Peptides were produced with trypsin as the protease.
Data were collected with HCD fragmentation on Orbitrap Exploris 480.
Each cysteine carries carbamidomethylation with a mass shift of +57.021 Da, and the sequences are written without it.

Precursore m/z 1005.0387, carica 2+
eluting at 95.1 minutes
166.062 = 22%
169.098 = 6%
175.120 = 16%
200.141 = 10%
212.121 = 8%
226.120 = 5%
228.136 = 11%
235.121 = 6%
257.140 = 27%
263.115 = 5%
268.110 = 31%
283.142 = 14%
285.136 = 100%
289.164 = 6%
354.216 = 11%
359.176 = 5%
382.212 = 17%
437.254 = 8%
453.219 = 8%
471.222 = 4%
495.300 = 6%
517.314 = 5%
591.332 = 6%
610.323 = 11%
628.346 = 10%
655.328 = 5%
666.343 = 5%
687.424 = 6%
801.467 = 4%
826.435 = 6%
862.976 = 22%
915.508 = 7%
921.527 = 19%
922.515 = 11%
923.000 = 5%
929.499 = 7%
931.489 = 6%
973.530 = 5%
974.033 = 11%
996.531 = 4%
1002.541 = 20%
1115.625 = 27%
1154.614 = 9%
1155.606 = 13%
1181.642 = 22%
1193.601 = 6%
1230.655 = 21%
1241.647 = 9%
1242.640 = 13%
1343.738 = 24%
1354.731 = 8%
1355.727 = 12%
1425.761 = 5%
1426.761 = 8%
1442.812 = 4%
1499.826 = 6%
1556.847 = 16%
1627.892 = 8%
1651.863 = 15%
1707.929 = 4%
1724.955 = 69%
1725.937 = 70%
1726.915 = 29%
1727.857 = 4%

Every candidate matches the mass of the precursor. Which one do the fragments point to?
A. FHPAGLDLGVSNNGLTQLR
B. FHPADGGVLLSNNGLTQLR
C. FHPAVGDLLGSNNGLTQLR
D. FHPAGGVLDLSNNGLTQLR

Option D.

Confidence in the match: secure, 99%
Ions assigned:
- 169.10: internal PA
- 175.12: y1+
- 226.12: internal PAG
- 235.12: internal HP
- 257.14: a2+
- 283.14: internal PAGG
- 285.14: b2+
- 382.21: internal PAGGV
- 495.30: internal PAGGVL
- 517.31: y4+
- 666.34: b7+
- 687.42: y6+
- 801.47: y7+
- 862.98: y17++
- 915.51: y8+
- 923.00: y18-NH3++
- 996.53: precursor-NH3++
- 1002.54: y9+
- 1115.63: y10+
- 1230.66: y11+
- 1343.74: y12+
- 1442.81: y13+
- 1499.83: y14+
- 1556.85: y15+
- 1627.89: y16+
- 1707.93: y17-NH3+
- 1724.96: y17+
Likely co-fragmented peptide: NLMPGTNTPYPPVPENIR/2 at m/z 1005.52, with b2+ 228.14, b3+ 359.18, y5+ 628.35, y8+ 921.53, y10+ 1181.64, y15+ 1651.86